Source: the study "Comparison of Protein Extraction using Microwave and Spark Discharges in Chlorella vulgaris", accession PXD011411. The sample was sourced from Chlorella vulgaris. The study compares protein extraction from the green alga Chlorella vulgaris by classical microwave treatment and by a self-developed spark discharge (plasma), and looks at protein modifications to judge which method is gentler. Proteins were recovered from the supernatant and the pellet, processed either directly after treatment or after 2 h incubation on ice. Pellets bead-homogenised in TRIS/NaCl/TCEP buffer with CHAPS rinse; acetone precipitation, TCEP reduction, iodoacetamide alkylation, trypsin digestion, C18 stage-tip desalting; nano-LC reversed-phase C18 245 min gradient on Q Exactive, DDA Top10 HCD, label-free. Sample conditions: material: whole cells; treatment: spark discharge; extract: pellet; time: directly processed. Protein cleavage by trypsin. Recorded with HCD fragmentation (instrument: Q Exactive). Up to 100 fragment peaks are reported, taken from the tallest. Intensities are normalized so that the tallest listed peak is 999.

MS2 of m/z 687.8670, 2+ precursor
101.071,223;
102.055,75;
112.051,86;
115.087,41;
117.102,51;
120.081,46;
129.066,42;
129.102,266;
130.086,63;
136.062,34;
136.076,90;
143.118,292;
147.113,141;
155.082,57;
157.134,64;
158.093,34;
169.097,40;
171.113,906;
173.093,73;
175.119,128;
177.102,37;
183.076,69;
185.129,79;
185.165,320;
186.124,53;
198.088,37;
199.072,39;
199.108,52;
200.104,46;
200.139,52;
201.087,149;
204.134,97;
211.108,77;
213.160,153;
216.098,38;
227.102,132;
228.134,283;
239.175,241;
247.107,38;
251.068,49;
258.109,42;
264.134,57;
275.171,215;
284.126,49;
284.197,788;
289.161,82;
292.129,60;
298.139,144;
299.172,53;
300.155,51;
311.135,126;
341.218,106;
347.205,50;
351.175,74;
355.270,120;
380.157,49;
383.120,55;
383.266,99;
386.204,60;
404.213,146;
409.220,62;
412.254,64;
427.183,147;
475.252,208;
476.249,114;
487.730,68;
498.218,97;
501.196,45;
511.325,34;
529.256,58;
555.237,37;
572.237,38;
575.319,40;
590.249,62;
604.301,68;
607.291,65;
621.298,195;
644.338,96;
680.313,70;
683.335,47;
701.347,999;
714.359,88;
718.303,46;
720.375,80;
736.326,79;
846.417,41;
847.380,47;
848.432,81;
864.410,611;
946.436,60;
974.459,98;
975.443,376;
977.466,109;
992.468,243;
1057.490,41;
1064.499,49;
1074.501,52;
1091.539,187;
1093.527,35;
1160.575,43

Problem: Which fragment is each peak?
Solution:
- 101.071: Q immonium
- 102.055: E immonium
- 129.066: AG internal
- 129.102: y1-H2O
- 130.086: y1-NH3
- 136.076: Y immonium
- 143.118: a2
- 147.113: y1
- 157.134: AL-CO internal
- 171.113: b2
- 173.093: EA-CO internal
- 183.076: EA-H2O internal
- 185.129: AL internal
- 185.165: LV-CO internal
- 186.124: y2-H2O
- 199.108: PE-CO internal
- 200.139: VQ-CO internal
- 201.087: EA internal
- 204.134: y2
- 213.160: LV internal
- 227.102: PE internal
- 228.134: VQ internal
- 258.109: EAG internal
- 264.134: QY-CO internal
- 275.171: y3
- 284.197: b3
- 292.129: QY internal
- 298.139: PEA internal
- 341.218: LVQ internal
- 351.175: y7(2+)
- 355.270: a4
- 383.266: b4
- 386.204: y4-H2O
- 404.213: y4
- 412.254: ALVQ internal
- 427.183: PEAE internal
- 475.252: y5
- 487.730: y9-H2O(2+)
- 498.218: PEAEA internal
- 511.325: b5
- 683.335: y7-H2O
- 701.347: y7
- 847.380: y8-NH3
- 864.410: y8
- 974.459: y9-H2O
- 975.443: y9-NH3
- 992.468: y9
- 1091.539: y10

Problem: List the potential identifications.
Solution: VALVQYPEAEAGK
How sure: 0.99